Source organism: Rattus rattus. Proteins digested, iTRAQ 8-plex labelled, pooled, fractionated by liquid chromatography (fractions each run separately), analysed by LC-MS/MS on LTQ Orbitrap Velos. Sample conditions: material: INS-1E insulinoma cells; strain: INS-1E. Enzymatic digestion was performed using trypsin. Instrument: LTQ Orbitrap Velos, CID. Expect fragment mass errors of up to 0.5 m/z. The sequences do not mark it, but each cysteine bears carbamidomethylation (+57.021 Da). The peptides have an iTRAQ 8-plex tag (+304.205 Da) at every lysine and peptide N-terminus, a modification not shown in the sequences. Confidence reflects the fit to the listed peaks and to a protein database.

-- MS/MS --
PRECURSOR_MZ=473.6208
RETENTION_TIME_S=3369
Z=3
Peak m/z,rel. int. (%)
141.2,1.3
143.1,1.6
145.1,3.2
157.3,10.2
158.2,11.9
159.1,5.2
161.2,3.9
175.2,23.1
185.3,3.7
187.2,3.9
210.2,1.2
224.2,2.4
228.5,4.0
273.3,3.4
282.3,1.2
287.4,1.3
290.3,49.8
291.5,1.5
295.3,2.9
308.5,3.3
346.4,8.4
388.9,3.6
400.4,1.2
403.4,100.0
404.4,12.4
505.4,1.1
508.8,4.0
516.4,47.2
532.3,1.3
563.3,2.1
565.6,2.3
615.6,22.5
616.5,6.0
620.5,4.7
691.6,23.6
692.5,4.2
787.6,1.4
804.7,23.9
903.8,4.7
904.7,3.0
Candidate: VTDAIVLLDR
ID confidence: 99%
Modifications: only the fixed ones; Chemical formula: C56[13C]7H111N16[15N]O19; Share of listed intensity explained: 85%; From protein: Uridine 5'-monophosphate synthase (Umps, A0ABK0M2N2); Residues: 146-155; Precursor neutral mass: 1417.841 Da; Order not shown by the fragments: V1-D3
What each peak is: [(175.2, "y1"), (290.3, "y2"), (403.4, "y3"), (516.4, "y4"), (615.6, "y5"), (308.5, "y5^2"), (620.5, "b3"), (691.6, "b4"), (346.4, "b4^2"), (804.7, "b5"), (903.8, "b6"), (565.6, "b8^2"), (157.3, "y1-H2O"), (158.2, "y1-NH3"), (273.3, "y2-NH3"), (616.5, "y5+i"), (692.5, "b4+i"), (904.7, "b6+i")]